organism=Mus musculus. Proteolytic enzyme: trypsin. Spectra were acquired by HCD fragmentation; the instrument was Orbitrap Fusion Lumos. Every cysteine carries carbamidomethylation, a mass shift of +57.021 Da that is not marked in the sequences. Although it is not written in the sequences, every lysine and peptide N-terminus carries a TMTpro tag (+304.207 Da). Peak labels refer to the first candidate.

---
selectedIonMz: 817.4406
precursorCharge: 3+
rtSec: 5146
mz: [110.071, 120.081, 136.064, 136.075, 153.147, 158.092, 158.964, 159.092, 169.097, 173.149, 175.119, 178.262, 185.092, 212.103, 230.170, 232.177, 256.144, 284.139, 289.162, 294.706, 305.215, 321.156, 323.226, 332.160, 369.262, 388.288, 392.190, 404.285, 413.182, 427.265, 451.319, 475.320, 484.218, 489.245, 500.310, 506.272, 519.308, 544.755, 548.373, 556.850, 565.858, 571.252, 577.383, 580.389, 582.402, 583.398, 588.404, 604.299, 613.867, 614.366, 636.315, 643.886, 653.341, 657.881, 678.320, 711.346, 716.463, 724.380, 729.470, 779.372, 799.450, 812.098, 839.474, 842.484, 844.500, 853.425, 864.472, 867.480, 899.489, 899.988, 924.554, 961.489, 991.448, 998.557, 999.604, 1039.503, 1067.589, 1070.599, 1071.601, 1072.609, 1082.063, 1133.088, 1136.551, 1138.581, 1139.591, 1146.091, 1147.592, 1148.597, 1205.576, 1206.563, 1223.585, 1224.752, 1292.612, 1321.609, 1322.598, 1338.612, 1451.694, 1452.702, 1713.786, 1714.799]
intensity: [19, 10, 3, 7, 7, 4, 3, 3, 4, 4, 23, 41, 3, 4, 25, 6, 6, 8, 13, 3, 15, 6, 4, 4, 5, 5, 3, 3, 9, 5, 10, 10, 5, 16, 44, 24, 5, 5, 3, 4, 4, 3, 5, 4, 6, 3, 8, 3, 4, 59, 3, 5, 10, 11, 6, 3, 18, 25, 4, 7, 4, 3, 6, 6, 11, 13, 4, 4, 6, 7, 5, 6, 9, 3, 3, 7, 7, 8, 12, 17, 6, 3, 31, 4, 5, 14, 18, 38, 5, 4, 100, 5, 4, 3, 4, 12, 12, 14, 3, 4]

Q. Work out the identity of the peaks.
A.
  175.119 y1 +R
  506.272 y4 +PAY
  653.341 y5 +F
  724.380 y6 +A
  853.425 y7 +E
  1039.503 y8 +W
  1136.551 y9 +P
  1223.585 y10 +S
  1338.612 y11 +N(deam)
  1451.694 y12 +L
  1713.786 y14 +FD
  369.262 b1++ +K
  999.604 b3 +FD
  500.310 b3++
  556.850 b4++ +L
  614.366 b5++ +N(deam)
  657.881 b6++ +S
  799.450 b8++ +PW
  899.489 b10++ +EA
  158.092 y1-NH3
  321.156 y2-NH3
  392.190 y3-NH3
  489.245 y4-NH3
  636.315 y5-NH3
  1205.576 y10-H2O
  1206.563 y10-NH3
  169.097 int PA
  185.092 int SP
  256.144 int PW-CO
  284.139 int PW
  332.160 int PAY
  413.182 int PWE
  484.218 int PWEA
  120.081 imm(F)
  136.075 imm(Y)
  159.092 imm(W)
  305.215 tag ion
  899.988 b10++ 13C
  1452.702 y12 13C
  1714.799 y14 13C

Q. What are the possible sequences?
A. KFDLN(deam)SPWEAFPAYR, probability 0.99

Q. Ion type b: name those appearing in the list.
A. b1, b3, b4, b5, b6, b8 and b10.

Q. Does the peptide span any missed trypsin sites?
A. missed=1; after K1.

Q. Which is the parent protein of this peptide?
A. NADH dehydrogenase [ubiquinone] iron-sulfur protein 3, mitochondrial (Ndufs3, Q9DCT2), residues 231 to 245.

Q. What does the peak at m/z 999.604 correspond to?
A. That's b3 at m/z 999.604, in other words the first 3 residues (KFD), charge 1+.